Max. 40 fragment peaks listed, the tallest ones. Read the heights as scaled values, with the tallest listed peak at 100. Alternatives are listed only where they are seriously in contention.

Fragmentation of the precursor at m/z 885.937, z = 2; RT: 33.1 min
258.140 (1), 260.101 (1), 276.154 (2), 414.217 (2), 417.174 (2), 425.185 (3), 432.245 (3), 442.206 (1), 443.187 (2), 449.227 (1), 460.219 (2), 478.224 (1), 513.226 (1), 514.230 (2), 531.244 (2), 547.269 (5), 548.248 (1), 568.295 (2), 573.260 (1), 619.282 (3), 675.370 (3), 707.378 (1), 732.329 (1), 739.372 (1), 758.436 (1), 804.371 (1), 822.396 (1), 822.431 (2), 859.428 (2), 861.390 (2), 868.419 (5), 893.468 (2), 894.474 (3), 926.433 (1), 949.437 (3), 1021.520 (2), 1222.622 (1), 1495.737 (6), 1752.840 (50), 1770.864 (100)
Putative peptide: QFTTASNQAFKDGVEK 0.99
Molecular formula: C77H119N21O27 | Theoretical neutral mass: 1769.8584 Da | Matched intensity: 63% | Backbone bonds with an ion: 10 of 15 | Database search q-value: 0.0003 | From protein: PHB granule-associated protein, phasin2 (CCNA_02242, A0A0H3CBK2) | Position in protein: 13-28 | Observed mass: 1769.859 Da
Peak assignments:
258.140,y_2-H2O
276.154,y_2
432.245,y_4
460.219,b_4-H2O
478.224,b_4
547.269,y_5
568.295,y_10^2
619.282,b_6-NH3
675.370,y_6
732.329,b_7-H2O
739.372,y_14-H2O^2
804.371,b_15-NH3^2
822.431,y_7
861.390,b_8-NH3
893.468,y_8
949.437,b_9
1021.520,y_9
1222.622,y_11
1495.737,b_14
1770.864,precursor

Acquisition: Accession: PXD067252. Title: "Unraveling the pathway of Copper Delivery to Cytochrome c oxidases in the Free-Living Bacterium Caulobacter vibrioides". Taxon: Caulobacter vibrioides NA1000. The sample: strain: NA1000; material: whole cells. Digestion protease: trypsin. The spectra were recorded on timsTOF Pro.